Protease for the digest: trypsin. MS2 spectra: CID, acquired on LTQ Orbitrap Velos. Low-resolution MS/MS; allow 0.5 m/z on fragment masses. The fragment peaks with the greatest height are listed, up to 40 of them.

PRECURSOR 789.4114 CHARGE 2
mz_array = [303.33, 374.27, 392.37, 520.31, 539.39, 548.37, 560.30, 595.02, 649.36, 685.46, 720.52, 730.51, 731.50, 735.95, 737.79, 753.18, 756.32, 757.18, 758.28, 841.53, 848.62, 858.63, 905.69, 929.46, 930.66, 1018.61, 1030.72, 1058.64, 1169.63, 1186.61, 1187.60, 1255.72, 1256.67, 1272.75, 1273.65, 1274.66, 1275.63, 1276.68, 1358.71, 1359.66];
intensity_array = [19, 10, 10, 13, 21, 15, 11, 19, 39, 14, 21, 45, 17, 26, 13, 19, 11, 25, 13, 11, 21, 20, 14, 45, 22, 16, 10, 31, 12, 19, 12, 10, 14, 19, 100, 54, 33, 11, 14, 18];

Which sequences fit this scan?
[+304.2054]-SQEAQGLQEQR, probability 99%

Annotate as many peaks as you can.
y2 at 303.33 | b1 at 392.37 | b2 at 520.31 | y4 at 560.30 | b3 at 649.36 | b4 at 720.52 | y6 at 730.51 | y6 13C at 731.50 | y7-NH3 at 841.53 | b5 at 848.62 | y7 at 858.63 | b6 at 905.69 | y8 at 929.46 | y8 13C at 930.66 | b7 at 1018.61 | y9 at 1058.64 | y10-NH3 at 1169.63 | y10 at 1186.61 | y10 13C at 1187.60

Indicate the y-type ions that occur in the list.
y2, y4, y6, y7, y8, y9 and y10.

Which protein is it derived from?
Golgin subfamily A member 2 (Golga2, Q62839, Rattus norvegicus), residues 602 to 612.